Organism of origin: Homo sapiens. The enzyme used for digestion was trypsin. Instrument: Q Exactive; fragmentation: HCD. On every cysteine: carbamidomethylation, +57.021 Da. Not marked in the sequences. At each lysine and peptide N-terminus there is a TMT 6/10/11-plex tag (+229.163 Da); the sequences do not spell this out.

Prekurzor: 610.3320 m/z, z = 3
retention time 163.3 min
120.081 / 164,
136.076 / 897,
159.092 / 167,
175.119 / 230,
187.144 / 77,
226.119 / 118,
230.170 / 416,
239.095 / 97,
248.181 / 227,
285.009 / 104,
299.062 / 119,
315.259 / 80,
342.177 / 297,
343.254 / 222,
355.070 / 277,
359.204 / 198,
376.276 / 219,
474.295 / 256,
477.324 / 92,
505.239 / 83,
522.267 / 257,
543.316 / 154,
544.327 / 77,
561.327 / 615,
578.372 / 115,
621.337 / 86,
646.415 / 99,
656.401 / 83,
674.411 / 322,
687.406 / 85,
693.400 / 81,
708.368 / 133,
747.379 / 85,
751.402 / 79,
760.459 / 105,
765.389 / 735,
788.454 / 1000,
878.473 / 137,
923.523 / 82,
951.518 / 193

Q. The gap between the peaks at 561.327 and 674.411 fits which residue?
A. Gap 113.084: leucine or isoleucine (L/I), residue mass 113.084.

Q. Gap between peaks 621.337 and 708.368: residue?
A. Observed 87.031, residue mass 87.032, matched to serine (S).

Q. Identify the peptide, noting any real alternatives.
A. LMSINYLGSVYPSR
How sure: 0.99
Close rivals: none in contention

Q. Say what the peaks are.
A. 788.45 is b5 | 136.08 is imm Y | 765.39 is y7 | 561.33 is b3 | 230.17 is whole tag | 674.41 is b4 | 342.18 is y3-NH3 | 522.27 is y4 | 474.30 is b2 | 175.12 is y1 | 343.25 is b1 | 359.20 is y3 | 951.52 is b6 | 543.32 is b3-H2O | 878.47 is y8 | 708.37 is y6 | 760.46 is a5 | 646.42 is a4 | 621.34 is y5 | 747.38 is y7-H2O | 656.40 is b4-H2O | 505.24 is y4-NH3 | 923.52 is a6 | 315.26 is a1

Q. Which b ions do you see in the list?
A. b1, b2, b3, b4, b5 and b6.